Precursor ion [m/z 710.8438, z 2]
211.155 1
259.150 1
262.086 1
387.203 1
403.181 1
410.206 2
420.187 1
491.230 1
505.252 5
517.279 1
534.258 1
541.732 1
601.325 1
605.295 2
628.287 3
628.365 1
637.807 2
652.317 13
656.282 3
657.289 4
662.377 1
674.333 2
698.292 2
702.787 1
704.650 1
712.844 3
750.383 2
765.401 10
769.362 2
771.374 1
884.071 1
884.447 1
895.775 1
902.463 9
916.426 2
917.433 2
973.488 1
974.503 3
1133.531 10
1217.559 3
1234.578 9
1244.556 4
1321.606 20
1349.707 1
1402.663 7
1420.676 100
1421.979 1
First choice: VSTC(cam)AHLFWSGR (very high, 99%)
Monoisotopic mass: 1419.6718 Da
Error: +0.9 ppm
Cleavages seen: 8 of 11
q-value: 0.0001
Organism: Mus musculus
Measured neutral mass: 1419.673 Da
Peptide ends: one end was not made by the enzyme
Residues the ladder does not order: W9-R12
Explained peaks: precursor 1420.676, y11 1321.606, y5 652.317, y6 765.401, y9 1133.531, y7 902.463, y10 1234.578, y4 505.252, y10-NH3 1217.559, a6 628.287, b6 656.282, b7 769.362, b8 916.426, y8 973.488, y7-H2O 884.447

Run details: The biological material was derived from Mus musculus. Experimental condition: treatment: proximity-dependent biotinylation of Lima1 interactors; extract: anti-biotin antibody enrichment of biotinylated peptides. Protease for the digest: trypsin. Instrument of acquisition: timsTOF Pro. The software merged each recognised isotope cluster into one peak at charge 1.